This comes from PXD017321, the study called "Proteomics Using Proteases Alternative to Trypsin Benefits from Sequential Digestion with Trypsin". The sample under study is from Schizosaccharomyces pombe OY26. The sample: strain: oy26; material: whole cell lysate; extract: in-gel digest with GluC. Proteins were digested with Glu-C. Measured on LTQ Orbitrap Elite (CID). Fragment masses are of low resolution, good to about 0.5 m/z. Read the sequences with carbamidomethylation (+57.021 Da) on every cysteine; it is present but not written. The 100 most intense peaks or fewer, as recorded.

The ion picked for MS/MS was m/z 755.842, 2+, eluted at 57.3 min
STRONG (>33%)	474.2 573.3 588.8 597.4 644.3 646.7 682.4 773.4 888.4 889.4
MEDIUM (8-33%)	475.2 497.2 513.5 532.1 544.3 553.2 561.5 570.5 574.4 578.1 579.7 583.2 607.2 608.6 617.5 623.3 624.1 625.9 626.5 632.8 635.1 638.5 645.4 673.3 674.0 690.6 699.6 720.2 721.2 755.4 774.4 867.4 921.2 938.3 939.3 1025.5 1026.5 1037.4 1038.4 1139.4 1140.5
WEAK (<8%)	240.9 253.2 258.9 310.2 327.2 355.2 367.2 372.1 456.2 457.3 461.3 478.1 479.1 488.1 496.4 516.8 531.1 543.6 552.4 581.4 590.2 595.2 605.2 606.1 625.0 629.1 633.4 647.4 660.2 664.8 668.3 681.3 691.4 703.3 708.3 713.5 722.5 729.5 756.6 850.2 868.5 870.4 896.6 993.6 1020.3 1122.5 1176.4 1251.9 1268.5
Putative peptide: [+42.0106]-AEENHDEAVRVAE, probability 99%
PTMs: acetylation on the N-terminus; Theoretical neutral mass: 1509.6696 Da; Intensity explained: 65%; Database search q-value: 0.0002; Stretches of unproven order: A1-E3
Identified fragments: b3 372.1; y4-18 456.2; y4-17 457.3; y4 474.2; y4 M+1 475.2; y9^2 513.5; y10^2 570.5; y5 573.3; y5 M+1 574.4; a5 595.2; b10^2 597.4; b5-18 605.2; b5 623.3; y6 644.3; y6 M+1 645.4; b11^2 646.7; b12^2 682.4; b6-18 720.2; b6-17 721.2; y7 773.4; y7 M+1 774.4; b7-17 850.2; b7 867.4; b7 M+1 868.5; y8-18 870.4; y8 888.4; y8 M+1 889.4; b8-17 921.2; b8 938.3; b8 M+1 939.3; b9-17 1020.3; y9 1025.5; y9 M+1 1026.5; b9 1037.4; b9 M+1 1038.4; y10-17 1122.5; y10 1139.4; y10 M+1 1140.5; b10-17 1176.4